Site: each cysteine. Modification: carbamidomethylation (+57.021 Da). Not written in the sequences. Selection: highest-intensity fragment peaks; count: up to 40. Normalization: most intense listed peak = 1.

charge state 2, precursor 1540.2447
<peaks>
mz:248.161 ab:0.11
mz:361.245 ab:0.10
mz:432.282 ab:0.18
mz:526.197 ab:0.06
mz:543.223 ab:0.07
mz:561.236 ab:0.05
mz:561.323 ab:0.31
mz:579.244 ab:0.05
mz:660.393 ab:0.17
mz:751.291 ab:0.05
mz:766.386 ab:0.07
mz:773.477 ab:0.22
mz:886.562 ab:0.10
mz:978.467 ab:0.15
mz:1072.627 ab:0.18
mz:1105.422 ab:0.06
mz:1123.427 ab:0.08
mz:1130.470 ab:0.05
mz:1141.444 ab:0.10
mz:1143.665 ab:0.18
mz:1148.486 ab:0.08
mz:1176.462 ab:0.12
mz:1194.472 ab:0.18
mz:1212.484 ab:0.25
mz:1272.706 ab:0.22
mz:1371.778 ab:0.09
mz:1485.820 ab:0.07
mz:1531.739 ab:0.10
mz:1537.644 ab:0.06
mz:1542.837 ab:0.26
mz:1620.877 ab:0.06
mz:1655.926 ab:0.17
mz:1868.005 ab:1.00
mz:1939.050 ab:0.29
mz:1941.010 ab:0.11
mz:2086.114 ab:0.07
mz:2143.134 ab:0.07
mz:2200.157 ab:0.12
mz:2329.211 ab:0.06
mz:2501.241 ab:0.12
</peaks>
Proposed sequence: GM[Oxidation]STSVGDEGGFAPDLGNVEAGEILVEAITK
Confidence in the match: near certain, 99%
Formula: C131H211N33O50S
Explained intensity: 87%
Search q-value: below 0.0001
Order not fixed by the main ion series: G1-V6, G7-D8, P14-D15, G22-E23, T30-K31
Matched peaks: 248.16 y2; 361.25 y3; 432.28 y4; 561.24 b6-H2O; 561.32 y5; 579.24 b6; 660.39 y6; 751.29 b8; 773.48 y7; 886.56 y8; 1072.63 y10; 1123.43 b12-H2O; 1141.44 b12; 1143.67 y11; 1148.49 b13-CH4SO; 1194.47 b13-H2O; 1212.48 b13; 1272.71 y12; 1371.78 y13; 1485.82 y14; 1531.74 p-NH3++; 1537.64 b16; 1542.84 y15; 1655.93 y16; 1868.01 y18; 1939.05 y19; 2086.11 y20; 2143.13 y21; 2200.16 y22; 2329.21 y23; 2501.24 y25

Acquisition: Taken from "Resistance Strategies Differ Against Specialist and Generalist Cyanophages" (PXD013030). Recorded for this sample: organism: Synechococcus; treatment: cyanophage infection. Protease: trypsin. Spectra were acquired by HCD fragmentation; the instrument was Q Exactive.